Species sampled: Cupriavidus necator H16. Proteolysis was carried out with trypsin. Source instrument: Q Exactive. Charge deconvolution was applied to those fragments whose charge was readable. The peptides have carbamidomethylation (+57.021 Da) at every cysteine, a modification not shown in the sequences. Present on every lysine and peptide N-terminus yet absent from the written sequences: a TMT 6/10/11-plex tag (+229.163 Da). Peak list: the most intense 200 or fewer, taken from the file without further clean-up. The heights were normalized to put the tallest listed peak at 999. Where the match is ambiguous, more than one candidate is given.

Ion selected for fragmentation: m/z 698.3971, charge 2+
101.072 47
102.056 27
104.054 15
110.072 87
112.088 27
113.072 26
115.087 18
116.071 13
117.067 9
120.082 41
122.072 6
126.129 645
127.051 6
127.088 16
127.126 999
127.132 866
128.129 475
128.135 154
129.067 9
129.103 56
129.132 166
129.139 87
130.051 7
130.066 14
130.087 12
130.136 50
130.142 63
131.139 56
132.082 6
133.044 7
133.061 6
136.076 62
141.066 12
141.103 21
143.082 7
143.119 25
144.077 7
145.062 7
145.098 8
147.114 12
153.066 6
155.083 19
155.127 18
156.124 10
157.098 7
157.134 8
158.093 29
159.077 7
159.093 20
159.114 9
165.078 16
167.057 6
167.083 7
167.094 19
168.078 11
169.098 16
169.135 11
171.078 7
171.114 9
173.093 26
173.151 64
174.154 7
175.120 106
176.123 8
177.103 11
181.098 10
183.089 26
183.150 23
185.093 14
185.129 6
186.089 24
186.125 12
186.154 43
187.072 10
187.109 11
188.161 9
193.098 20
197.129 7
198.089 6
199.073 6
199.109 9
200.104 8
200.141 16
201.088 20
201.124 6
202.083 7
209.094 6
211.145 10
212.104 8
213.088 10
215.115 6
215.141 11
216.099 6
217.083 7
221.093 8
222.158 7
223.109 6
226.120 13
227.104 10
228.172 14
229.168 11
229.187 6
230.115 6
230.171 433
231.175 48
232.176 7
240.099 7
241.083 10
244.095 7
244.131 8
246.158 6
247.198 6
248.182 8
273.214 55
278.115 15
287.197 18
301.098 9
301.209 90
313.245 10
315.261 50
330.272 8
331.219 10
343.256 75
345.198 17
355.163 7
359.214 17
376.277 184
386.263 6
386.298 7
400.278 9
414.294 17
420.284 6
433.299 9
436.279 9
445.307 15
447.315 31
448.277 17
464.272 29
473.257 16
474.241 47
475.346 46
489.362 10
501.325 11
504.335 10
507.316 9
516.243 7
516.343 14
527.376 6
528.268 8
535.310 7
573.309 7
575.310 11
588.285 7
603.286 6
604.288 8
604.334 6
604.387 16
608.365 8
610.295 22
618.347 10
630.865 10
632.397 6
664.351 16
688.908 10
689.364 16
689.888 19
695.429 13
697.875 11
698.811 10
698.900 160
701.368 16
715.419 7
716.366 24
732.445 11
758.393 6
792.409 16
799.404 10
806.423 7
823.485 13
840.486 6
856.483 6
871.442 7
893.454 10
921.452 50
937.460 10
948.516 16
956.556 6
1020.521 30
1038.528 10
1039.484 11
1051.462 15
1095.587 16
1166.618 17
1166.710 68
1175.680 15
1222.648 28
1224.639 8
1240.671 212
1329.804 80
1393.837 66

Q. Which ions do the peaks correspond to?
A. reporter (127.126); reporter (127.132); reporter (126.129); reporter (128.129); cleaved tag (230.171); y1 (376.277); reporter (129.132); reporter (128.135); b1 (301.209); reporter (129.139); reporter (130.142); reporter (131.139); a1 (273.214); b6 (921.452); reporter (130.136); cleaved tag isotope (231.175); immonium Q (101.072); y2 (475.346); immonium F (120.082); b7 (1020.521); immonium E (102.056); p-NH3^2+ (689.888); b2 (448.277); y7 (1095.587); b5 (792.409); y6 (948.516); b4 (664.351); y3 (604.387); y4 (732.445); a6 (893.454); a3 (507.316); b3 (535.310); y4-NH3 (715.419); cleaved tag 2nd isotope (232.176); a2 (420.284)

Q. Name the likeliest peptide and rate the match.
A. AFSEQEVK - 98%

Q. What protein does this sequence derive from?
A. oligopeptidase A (dcp, Q0KBW6), residues 357 to 364.

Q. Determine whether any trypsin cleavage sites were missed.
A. Zero.

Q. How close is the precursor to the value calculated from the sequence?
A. The m/z should be 698.3978 in theory, so the error is -1.1 ppm.